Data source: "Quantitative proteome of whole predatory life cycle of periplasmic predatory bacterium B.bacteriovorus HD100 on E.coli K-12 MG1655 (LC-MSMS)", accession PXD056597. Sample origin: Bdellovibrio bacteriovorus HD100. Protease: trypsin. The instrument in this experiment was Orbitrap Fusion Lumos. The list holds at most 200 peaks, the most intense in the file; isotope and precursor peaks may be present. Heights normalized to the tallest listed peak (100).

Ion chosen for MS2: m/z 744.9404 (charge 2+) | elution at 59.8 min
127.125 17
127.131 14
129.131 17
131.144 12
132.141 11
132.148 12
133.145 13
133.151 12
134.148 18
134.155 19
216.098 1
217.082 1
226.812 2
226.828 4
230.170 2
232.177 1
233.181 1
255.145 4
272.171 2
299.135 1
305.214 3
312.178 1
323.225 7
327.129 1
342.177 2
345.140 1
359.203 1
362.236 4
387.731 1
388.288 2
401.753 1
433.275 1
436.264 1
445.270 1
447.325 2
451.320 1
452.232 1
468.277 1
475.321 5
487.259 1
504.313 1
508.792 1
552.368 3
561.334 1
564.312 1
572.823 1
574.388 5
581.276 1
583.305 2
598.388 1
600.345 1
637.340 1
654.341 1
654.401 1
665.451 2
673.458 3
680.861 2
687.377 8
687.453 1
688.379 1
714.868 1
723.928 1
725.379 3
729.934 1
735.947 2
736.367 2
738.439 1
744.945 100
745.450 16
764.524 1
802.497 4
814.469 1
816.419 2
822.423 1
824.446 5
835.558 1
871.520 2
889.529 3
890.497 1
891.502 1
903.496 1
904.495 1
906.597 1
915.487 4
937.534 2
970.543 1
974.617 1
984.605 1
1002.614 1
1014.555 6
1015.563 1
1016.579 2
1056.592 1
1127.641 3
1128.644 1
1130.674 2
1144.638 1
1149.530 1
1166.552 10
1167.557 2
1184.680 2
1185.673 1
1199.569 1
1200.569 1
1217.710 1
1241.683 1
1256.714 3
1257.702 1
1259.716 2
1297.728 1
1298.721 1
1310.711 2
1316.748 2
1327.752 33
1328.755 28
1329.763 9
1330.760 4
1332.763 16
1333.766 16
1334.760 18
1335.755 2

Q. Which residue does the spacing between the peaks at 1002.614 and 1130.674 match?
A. Observed 128.060, residue mass 128.059, matched to glutamine (Q).

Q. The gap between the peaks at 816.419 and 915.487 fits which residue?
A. The peaks are 99.068 apart, matching valine (V) with residue mass 99.068.

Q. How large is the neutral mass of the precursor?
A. 1487.866 Da. Working: subtract the proton mass 1.00728 from the m/z, then multiply by 2.

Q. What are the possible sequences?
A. [+304.2071]-GIVVESIQSPR
Confidence: very high, 99%

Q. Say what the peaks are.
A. 127.13: reporter ion, 127.13: reporter ion, 129.13: reporter ion, 131.14: reporter ion, 132.14: reporter ion, 132.15: reporter ion, 133.15: reporter ion, 133.15: reporter ion, 134.15: reporter ion, 134.16: reporter ion, 255.15: y2-NH3, 272.17: y2, 305.21: tag ion, 342.18: y3-NH3, 359.20: y3, 362.24: b1, 447.33: a2, 475.32: b2, 487.26: y4, 574.39: b3, 600.35: y5, 673.46: b4, 687.38: y6, 688.38: y6 isotope, 802.50: b5, 816.42: y7, 871.52: b6-H2O, 889.53: b6, 915.49: y8, 974.62: a7, 984.61: b7-H2O, 1002.61: b7, 1014.56: y9, 1015.56: y9 isotope, 1127.64: y10, 1128.64: y10 isotope, 1130.67: b8, 1217.71: b9, 1297.73: b10-NH3, 1298.72: b10-NH3 isotope
Likely also present: [+304.2071]-YDAAVITK[+304.2071]/2 at m/z 744.95, with 451.32: y1, 552.37: y2, 583.31: b2, 654.34: b3, 665.45: y3, 725.38: b4, 764.52: y4, 824.45: b5, 835.56: y5, 906.60: y6, 937.53: b6